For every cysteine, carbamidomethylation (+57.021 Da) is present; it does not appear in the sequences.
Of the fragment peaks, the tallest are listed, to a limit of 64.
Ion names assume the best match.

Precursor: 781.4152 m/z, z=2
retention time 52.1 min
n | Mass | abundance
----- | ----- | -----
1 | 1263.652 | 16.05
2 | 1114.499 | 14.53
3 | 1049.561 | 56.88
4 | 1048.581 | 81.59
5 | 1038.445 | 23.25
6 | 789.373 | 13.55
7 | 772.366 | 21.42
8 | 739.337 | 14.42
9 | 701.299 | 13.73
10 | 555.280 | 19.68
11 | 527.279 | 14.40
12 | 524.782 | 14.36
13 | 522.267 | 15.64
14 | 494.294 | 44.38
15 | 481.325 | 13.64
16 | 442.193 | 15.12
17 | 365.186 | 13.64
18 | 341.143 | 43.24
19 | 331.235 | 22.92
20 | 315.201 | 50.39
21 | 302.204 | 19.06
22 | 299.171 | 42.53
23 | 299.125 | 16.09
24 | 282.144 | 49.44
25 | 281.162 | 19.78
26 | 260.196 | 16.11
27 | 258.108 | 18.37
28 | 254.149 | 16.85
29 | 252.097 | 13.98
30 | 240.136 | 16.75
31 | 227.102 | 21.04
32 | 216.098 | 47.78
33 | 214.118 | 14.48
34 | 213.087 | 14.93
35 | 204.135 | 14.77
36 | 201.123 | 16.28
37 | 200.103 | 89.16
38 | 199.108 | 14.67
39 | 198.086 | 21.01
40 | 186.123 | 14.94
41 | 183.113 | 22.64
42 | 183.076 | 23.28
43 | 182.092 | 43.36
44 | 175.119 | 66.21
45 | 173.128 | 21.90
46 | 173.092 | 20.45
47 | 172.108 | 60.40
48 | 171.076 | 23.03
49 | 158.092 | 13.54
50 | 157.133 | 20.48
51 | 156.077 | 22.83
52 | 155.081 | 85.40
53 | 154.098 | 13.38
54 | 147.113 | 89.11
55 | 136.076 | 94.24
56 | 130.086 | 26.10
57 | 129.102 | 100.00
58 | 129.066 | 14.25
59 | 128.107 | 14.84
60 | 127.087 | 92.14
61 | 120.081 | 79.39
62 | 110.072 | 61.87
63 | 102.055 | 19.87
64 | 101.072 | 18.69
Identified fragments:
ion	m/z
y1	147.113
y2	260.196
y3	331.235
y4	494.294
y9	1048.581
y9(2+)	524.782
y11	1263.652
b2	200.103
b3	299.171
y1-H2O	129.102
y1-NH3	130.086
b2-H2O	182.092
b2-NH3	183.076
b3-H2O	281.162
b3-NH3	282.144
a1	101.072
a2	172.108
int. NPE	341.143
int. TNPE	442.193
int. PENTL	555.280
E immonium	102.055
Y immonium	136.076
Proposed sequence: QAVTNPENTLYAIK
P(correct): 0.99
Close rivals: -
Formula: C69H112N18O23; Theoretical neutral mass: 1560.8148 Da; Precursor error: +0.7 ppm; Source protein: Heat shock protein 70 (PTTT1_LOCUS3339, A0A8J9X113); Protein positions: 38-51; Neutral mass: 1560.816 Da

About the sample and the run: The analysed material came from Phaeodactylum tricornutum. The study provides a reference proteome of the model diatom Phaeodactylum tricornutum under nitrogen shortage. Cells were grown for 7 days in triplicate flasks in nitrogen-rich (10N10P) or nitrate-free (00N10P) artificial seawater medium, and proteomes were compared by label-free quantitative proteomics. Sample conditions: strain: Pt1 CCMP2561; material: cells; time: 7 days. Enzymatic digestion was performed using trypsin. Data were collected with HCD fragmentation on Q Exactive HF.